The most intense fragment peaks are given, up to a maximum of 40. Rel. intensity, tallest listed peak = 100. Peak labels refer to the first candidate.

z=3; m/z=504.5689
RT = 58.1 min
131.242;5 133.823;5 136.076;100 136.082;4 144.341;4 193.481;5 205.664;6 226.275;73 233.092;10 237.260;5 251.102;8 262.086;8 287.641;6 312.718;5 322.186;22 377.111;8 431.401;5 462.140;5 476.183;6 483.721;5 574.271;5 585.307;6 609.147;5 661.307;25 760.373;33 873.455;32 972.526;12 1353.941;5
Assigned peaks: 322.186 (y(2) +FR), 574.271 (y(4) +HD), 287.641 (y(4)++), 661.307 (y(5) +S), 760.373 (y(6) +V), 873.455 (y(7) +L), 972.526 (y(8) +V), 251.102 (a(2)), 262.086 (GGM(+15.99) internal), 377.111 (DGGM(+15.99) internal), 136.076 (imm. Y)
Peptide matches:
1. YDGGM(+15.99)VLVSHDFR: 99%
PTMs: oxidation on M5 | Precursor mass error: -1.7 ppm | Matched intensity: 62% | Precursor neutral mass: 1510.685 Da | Residues whose order the peaks leave open: Y1-M5, H10-D11, F12-R13

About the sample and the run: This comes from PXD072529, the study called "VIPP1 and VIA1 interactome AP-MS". The study covers Synechocystis sp. PCC 6803 and Chlamydomonas reinhardtii. Sample details: extract: co-immunoprecipitation eluate, in-gel trypsin digest. Digestion was done with trypsin. Fragmentation technique: HCD.